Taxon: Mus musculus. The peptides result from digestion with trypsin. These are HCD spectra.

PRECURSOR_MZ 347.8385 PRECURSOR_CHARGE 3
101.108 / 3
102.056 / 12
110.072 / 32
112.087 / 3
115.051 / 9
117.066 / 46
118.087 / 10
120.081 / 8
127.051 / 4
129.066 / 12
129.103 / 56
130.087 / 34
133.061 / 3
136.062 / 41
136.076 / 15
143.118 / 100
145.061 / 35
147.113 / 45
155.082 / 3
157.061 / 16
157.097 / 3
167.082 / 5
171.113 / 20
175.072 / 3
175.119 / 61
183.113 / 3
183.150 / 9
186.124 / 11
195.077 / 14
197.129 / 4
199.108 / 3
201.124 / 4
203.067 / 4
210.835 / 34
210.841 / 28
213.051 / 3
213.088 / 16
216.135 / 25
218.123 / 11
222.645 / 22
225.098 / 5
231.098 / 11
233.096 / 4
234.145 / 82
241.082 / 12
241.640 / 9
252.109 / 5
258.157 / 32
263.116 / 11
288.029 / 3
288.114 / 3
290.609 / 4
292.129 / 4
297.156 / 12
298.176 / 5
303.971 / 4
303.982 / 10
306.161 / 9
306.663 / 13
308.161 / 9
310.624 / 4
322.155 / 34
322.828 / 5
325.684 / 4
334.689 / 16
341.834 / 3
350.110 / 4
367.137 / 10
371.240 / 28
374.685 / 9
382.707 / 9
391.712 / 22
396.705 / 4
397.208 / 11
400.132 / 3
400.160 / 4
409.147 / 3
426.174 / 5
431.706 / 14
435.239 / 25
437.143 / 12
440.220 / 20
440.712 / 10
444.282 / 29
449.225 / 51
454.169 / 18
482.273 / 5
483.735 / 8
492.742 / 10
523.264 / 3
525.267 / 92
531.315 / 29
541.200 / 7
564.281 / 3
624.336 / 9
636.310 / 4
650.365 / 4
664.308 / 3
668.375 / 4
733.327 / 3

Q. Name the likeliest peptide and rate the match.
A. GSDNHSPISK (99%)

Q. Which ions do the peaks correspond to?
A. 147.113 y1 | 234.145 y2 | 444.282 y4 | 222.645 y4^2 | 531.315 y5 | 668.375 y6 | 334.689 y6^2 | 391.712 y7^2 | 449.225 y8^2 | 492.742 y9^2 | 145.061 b2 | 129.103 y1-H2O | 130.087 y1-NH3 | 216.135 y2-H2O | 650.365 y6-H2O | 325.684 y6-H2O^2 | 382.707 y7-H2O^2 | 440.220 y8-H2O^2 | 440.712 y8-NH3^2 | 483.735 y9-H2O^2 | 127.051 b2-H2O | 290.609 b6-H2O^2 | 117.066 a2 | 341.834 precursor-H2O^3 | 298.176 internal SPI | 367.137 internal DNH | 435.239 internal HSPI | 454.169 internal SDNH | 101.108 imm K | 110.072 imm H

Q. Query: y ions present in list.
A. y1, y2, y4, y5, y6, y7, y8 and y9.

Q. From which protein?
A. Contactin-1 (Cntn1, P12960), residues 629 to 638.